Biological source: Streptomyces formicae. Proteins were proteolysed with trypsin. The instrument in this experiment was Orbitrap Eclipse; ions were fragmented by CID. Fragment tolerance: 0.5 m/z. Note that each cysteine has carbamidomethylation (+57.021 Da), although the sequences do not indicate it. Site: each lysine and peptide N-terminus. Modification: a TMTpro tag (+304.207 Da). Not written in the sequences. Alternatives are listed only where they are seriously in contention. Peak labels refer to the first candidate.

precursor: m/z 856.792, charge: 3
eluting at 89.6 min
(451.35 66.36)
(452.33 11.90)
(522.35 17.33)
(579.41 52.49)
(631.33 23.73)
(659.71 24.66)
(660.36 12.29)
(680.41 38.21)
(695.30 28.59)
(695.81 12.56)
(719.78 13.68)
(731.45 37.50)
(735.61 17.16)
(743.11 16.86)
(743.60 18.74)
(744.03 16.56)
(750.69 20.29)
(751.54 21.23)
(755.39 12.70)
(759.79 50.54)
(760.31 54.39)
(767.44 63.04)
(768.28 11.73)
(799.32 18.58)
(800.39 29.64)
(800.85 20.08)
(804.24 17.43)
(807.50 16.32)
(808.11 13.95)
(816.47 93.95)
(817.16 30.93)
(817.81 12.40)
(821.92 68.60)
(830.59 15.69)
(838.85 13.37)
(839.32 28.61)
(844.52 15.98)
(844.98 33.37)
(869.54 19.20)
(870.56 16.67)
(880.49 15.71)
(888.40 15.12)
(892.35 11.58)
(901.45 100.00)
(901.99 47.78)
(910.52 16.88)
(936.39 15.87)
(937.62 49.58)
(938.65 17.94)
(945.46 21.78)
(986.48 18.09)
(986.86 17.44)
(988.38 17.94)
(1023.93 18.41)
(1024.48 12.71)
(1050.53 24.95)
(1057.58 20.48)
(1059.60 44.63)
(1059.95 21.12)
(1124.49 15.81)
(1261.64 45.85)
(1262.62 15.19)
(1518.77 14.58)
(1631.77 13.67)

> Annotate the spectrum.
451.35 (y1 +K); 579.41 (y2 +Q); 680.41 (y3 +T); 767.44 (y4 +S); 880.49 (y5 +I); 937.62 (y6 +G); 910.52 (b6); 1057.58 (b7 +F); 1261.64 (b9 +GF); 631.33 (b9^2); 659.71 (b10^2 +G); 695.30 (b11^2 +A); 1518.77 (b12 +E); 760.31 (b12^2); 1631.77 (b13 +I); 816.47 (b13^2); 844.98 (b14^2 +G); 901.45 (b15^2 +I); 945.46 (b16^2 +S); 807.50 (b13-H2O^2); 986.48 (b17-H2O^2); 768.28 (y4 iso1); 938.65 (y6 iso1); 1262.62 (b9 iso1)

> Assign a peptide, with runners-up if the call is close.
- FTDGGQFGFGAEIGISTQK | confident

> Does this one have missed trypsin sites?
It has none.

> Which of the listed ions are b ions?
b6, b7, b9, b10, b11, b12, b13, b14, b15 and b16.

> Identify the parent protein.
Gamma-glutamyl phosphate reductase (proA, A0A291Q8B3), residues 386 to 404.